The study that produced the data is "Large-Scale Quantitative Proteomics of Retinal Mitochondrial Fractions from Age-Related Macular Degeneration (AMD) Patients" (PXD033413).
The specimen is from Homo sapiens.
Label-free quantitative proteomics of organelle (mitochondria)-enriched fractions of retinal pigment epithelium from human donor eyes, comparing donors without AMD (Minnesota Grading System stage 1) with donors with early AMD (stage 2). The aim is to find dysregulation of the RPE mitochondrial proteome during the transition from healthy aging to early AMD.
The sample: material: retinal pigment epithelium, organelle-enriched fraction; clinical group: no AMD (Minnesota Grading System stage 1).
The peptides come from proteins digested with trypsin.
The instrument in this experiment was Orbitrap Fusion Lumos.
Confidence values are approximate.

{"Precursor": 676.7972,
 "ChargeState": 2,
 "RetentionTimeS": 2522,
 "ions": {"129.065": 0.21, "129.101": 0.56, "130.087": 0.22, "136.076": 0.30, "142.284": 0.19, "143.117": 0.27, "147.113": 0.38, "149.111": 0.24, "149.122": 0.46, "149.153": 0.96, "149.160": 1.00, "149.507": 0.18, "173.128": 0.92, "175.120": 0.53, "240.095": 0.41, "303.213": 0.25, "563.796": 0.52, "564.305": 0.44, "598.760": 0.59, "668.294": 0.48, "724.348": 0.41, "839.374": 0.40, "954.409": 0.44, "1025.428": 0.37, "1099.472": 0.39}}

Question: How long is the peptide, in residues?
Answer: Residue count: 11.

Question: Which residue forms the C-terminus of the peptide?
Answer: R = arginine.

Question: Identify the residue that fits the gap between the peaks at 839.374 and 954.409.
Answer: A difference of 115.035 is observed; it matches aspartate (D), residue mass 115.027.

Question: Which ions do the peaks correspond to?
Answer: y1 175.120, y4 564.305, y5 724.348, y6 839.374, y7 954.409, y8 1025.428, b2-NH3 240.095, precursor-NH3^2 668.294

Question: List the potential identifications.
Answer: QQAADDC[Carbamidomethyl]EFLR
Est. probability: 99%

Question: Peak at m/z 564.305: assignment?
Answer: Assignment for m/z 564.305: y4, i.e. the last 4 residues (EFLR), charge 1+.

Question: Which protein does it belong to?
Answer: Huntingtin-interacting protein 1 (HIP1, O00291), residues 424 to 434.

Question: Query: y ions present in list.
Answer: y1, y4, y5, y6, y7 and y8.

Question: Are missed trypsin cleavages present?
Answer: Count: 0.